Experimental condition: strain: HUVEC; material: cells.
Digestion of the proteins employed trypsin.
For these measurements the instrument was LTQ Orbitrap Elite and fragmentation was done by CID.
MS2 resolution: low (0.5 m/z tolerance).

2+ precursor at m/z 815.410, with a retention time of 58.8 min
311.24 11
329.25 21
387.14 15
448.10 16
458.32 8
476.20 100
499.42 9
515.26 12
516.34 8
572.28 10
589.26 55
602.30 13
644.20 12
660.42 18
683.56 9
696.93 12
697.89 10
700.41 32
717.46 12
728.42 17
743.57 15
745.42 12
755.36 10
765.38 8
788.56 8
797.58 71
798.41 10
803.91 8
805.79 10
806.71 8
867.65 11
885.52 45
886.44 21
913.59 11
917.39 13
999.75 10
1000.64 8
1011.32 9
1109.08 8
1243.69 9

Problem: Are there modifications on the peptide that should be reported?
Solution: Negative.

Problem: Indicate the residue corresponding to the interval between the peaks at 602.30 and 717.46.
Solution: Taking the difference yields 115.16, in agreement with aspartate (D), residue mass 115.03.

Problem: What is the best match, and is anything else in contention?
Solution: VMLGETNPADSKPGTI
Assignment confidence: very high, 99%

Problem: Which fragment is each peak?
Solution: y4 (387.14), y5 (515.26), y6 (602.30), y13++ (644.20), y14++ (700.41), y7 (717.46), b7-NH3 (728.42), b7 (745.42), y8 (788.56), y9 (885.52), y9 isotope (886.44), b9 (913.59), y10 (999.75), y10 isotope (1000.64), b12 (1243.69)

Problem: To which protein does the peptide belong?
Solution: Putative nucleoside diphosphate kinase (NME2P1, O60361), residues 74 to 89; number of other genes with the same peptide: 2.

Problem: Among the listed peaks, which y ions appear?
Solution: y4, y5, y6, y7, y8, y9, y10, y13 and y14.

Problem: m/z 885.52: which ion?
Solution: m/z: 885.52 | Ion: y9 | Description: the last 9 residues (PADSKPGTI), charge 1+